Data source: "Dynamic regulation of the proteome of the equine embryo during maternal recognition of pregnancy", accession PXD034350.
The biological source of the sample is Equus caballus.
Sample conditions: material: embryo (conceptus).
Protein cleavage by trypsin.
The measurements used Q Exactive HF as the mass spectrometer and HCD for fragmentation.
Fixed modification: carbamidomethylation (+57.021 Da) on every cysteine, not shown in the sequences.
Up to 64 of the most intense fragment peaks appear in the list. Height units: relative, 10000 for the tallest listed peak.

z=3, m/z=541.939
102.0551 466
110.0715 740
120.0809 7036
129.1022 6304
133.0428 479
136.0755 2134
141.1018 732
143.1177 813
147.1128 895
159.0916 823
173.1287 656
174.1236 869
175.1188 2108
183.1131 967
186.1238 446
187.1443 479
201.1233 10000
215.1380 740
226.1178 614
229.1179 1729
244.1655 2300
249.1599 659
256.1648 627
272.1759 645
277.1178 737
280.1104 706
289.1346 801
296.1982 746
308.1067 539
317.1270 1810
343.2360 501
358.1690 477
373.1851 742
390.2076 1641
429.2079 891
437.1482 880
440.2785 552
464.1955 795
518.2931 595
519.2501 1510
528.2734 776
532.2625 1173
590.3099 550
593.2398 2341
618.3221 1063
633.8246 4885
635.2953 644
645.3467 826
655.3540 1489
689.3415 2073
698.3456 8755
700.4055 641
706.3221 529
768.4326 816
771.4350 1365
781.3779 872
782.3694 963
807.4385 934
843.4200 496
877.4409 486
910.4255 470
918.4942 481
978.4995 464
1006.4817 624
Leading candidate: DLESLREYVESQR
Conf.: 99%
Elemental formula: C68H110N20O26; Calculated monoisotopic mass: 1622.7900 Da; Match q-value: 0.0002; Protein: Thioredoxin domain-containing protein 5 (TXNDC5, F7CZH3); Residues: 282-294; Order not fixed by the main ion series: D1-L2, L5-R6, S11-Q12
Matched peaks: a2 at 201.1233 | y11++ at 698.3456 | y10++ at 633.8246 | Imm-Y at 136.0755 | y1 at 175.1188 | y11-H2O++ at 689.3415 | b2 at 229.1179 | y3 at 390.2076 | y4 at 519.2501 | y5 at 618.3221 | y6 at 781.3779 | y3-NH3 at 373.1851 | b8 at 1006.4817 | y9++ at 590.3099 | b7 at 843.4200 | y7 at 910.4255 | Imm-E at 102.0551